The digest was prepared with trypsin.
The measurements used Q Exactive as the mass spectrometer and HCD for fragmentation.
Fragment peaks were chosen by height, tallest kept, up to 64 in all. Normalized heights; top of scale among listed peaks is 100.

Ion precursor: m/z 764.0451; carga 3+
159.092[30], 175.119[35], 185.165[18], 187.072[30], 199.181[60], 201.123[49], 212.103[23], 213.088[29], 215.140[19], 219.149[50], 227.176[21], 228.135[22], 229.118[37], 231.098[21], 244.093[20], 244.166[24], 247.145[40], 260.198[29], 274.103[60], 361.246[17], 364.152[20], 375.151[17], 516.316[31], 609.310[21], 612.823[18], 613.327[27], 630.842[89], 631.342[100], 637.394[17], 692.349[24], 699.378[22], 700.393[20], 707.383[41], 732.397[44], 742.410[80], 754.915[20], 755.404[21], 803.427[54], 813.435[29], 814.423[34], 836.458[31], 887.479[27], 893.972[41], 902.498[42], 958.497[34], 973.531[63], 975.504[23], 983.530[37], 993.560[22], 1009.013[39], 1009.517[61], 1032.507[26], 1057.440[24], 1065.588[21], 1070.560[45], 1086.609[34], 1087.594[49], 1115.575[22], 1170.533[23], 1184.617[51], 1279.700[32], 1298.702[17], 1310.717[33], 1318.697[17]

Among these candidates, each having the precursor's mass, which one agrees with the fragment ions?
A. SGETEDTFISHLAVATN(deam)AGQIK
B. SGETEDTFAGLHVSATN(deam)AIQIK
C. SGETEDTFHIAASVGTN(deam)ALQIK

Final answer: A, SGETEDTFISHLAVATN(deam)AGQIK. b and y ion matches: 15 for A, 7 for B and 7 for C.

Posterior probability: 98%
What each peak is:
- int N(deam)AG, 244.09
- y2, 260.20
- b3, 274.10
- int DTF, 364.15
- b4, 375.15
- y5, 516.32
- y6, 631.34
- y7, 732.40
- y8, 803.43
- y16(2+), 836.46
- y17(2+), 893.97
- y9, 902.50
- y18(2+), 958.50
- y10, 973.53
- y19(2+), 1009.01
- y19(2+)+i, 1009.52
- y11, 1086.61
- y13, 1310.72